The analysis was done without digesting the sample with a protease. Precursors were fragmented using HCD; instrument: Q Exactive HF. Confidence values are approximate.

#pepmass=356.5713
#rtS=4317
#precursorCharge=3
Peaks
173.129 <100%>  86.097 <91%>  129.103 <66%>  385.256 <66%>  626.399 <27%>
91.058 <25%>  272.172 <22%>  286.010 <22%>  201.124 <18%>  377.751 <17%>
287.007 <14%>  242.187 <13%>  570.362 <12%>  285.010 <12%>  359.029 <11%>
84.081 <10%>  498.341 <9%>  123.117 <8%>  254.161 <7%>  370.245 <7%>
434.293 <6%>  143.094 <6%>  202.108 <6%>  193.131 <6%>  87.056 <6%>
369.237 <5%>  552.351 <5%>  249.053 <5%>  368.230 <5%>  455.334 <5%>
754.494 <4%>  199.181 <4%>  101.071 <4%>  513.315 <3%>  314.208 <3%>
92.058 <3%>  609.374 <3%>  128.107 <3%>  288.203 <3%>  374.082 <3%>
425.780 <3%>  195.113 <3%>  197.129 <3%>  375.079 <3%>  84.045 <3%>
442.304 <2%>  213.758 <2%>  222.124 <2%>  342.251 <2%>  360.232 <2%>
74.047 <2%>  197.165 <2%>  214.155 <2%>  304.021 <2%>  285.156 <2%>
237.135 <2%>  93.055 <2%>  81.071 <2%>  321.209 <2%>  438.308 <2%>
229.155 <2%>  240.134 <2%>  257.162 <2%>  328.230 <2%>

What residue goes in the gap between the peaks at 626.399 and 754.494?
Observed 128.095, residue mass 128.095, matched to lysine (K).

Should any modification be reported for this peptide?
No modifications to list.

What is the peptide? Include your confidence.
SLIKQIPRI (almost certain)

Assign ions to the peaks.
y2 at 288.20 | y3 at 385.26 | y3 2+ at 193.13 | y4 at 498.34 | y5 at 626.40 | y6 at 754.49 | y6 2+ at 377.75 | y7 2+ at 434.29 | b2 at 201.12 | b3 at 314.21 | b4 at 442.30 | b5 at 570.36 | y3-NH3 at 368.23 | y5-NH3 at 609.37 | y6-NH3 2+ at 369.24 | y7-NH3 2+ at 425.78 | b5-H2O at 552.35 | a2 at 173.13 | internal IK at 242.19 | internal PR at 254.16 | internal KQ at 257.16 | internal IKQ at 370.25 | Q-NH3 immonium at 84.05 | K-NH3 immonium at 84.08 | L/I immonium at 86.10 | Q immonium at 101.07

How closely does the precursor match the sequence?
Calculated m/z 356.5694 implies an error of +5.4 ppm.

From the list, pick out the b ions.
b2, b3, b4 and b5.